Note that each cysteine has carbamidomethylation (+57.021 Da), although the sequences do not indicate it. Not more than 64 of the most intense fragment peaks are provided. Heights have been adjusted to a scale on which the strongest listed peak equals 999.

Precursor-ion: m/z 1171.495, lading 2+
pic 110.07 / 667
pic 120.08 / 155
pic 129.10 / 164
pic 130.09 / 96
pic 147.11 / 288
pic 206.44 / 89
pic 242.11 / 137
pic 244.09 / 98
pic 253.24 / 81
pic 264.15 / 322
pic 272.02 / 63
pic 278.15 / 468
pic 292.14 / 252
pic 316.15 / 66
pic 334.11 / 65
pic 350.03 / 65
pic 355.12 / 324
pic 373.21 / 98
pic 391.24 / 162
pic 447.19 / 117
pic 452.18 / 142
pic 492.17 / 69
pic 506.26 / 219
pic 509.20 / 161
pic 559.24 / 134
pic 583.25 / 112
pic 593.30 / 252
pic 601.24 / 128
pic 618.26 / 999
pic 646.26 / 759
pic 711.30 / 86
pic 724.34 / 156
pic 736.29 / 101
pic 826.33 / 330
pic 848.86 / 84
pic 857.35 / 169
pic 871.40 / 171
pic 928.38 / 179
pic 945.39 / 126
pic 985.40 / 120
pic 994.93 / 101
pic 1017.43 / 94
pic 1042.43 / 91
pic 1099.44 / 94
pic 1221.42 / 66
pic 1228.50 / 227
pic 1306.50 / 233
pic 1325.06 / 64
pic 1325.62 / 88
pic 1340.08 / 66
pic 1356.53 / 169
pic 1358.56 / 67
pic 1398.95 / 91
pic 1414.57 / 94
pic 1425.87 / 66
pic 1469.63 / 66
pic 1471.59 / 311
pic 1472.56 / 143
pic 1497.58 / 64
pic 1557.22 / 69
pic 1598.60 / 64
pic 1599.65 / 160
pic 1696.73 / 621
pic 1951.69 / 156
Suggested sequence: [Gln->pyro-Glu]-QENPGHPGGAGGGEQDFMSDLMK
Estimated confidence: confident, 99%
Could also be: -
Modified residues: cyclisation to pyroglutamate on the N-terminus | From protein: Amyloid beta A4 precursor protein-binding family B member 1-interacting protein (APBB1IP, Q7Z5R6) | Protein positions: 634-656 | Protein's organism: Homo sapiens | Measured neutral mass: 2340.975 Da | Stretches of unproven order: Q1-N3, P7-G9, G13-E14, Q15-D16
What each peak is: 110.07 is Imm-H; 120.08 is Imm-F; 129.10 is y(1)-H2O; 130.09 is y(1)-NH3; 147.11 is y(1); 244.09 is int(EN); 278.15 is y(2); 292.14 is int(PGH); 316.15 is int(SDL); 334.11 is int(MSD); 355.12 is b(3); 391.24 is y(3); 447.19 is int(MSDL); 452.18 is b(4); 492.17 is b(5)-NH3; 506.26 is y(4); 509.20 is b(5); 593.30 is y(5); 618.26 is a(6); 646.26 is b(6); 724.34 is y(6); 736.29 is b(16)++; 848.86 is y(17)++; 857.35 is b(9); 871.40 is y(7); 928.38 is b(10); 985.40 is b(11); 1042.43 is b(12); 1228.50 is b(14); 1471.59 is b(16); 1696.73 is y(17)

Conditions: The sample material stems from Homo sapiens. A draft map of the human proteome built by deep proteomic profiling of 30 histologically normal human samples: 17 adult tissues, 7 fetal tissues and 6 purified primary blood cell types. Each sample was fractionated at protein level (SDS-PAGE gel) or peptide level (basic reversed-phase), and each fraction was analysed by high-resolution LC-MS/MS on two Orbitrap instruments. Recorded for this sample: clinical group: histologically normal; time: adult; material: B cells; extract: basic reversed-phase peptide fractionation; method: basic reversed-phase fractionation, LTQ Orbitrap Elite; fraction: 06. Proteins were cut into peptides with trypsin. Peptides were fragmented with HCD.